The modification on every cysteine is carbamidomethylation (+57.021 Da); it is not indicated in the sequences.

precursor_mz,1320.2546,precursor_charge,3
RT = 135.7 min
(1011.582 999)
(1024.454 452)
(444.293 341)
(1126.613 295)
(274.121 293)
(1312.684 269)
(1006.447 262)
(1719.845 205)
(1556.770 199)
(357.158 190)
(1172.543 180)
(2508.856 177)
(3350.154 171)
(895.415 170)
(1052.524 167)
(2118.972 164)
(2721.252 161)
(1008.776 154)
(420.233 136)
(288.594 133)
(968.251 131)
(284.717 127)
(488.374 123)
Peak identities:
1011.582,y9
1024.454,b9
444.293,y4
1126.613,y10
1312.684,y11
1006.447,b9-18
357.158,internal PMQ
895.415,b8
Likeliest peptide: AVEEEHVTEPMQQECPVCSYNEWDPLEEVIVGR
Conf.: 0.60
Measured neutral mass: 3957.742 Da

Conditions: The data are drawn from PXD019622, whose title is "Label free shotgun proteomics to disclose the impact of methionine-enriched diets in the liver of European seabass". Sample origin: Dicentrarchus labrax. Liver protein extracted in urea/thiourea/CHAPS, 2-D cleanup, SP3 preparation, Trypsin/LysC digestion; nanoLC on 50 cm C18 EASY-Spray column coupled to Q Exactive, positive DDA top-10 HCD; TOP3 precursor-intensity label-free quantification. Digest: trypsin. Analysis was carried out on Q Exactive.